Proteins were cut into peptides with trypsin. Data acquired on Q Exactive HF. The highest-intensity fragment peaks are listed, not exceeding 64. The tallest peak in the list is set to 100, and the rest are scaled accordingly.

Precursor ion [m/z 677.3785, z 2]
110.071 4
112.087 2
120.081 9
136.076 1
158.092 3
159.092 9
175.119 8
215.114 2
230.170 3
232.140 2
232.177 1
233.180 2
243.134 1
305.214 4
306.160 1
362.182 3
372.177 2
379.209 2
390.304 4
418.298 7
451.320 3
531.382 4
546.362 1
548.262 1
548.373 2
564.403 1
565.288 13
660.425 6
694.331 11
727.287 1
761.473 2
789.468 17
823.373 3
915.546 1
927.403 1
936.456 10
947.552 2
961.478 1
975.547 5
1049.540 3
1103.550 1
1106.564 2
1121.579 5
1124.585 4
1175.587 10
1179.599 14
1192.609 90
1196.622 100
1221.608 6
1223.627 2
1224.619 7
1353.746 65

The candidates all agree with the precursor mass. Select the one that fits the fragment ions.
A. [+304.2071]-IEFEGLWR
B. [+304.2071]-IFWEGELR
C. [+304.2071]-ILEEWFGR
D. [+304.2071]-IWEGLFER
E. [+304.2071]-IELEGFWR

It is C, [+304.2071]-ILEEWFGR. The b and y ion matches total 3 for A, 3 for B, 12 for C, 3 for D and 7 for E.

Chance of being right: 0.99
Assigned peaks: {"imm R-NH3": 112.087, "imm F": 120.081, "y1-NH3": 158.092, "imm W": 159.092, "y1": 175.119, "y2-NH3": 215.114, "y2": 232.140, "whole tag": 305.214, "y3-NH3": 362.182, "internal-LEE": 372.177, "y3": 379.209, "a1": 390.304, "b1": 418.298, "b2": 531.382, "y4-NH3": 548.262, "y4": 565.288, "b3": 660.425, "y5": 694.331, "a4": 761.473, "b4": 789.468, "y6": 823.373, "y7": 936.456, "a5": 947.552, "b5": 975.547, "precursor": 1353.746}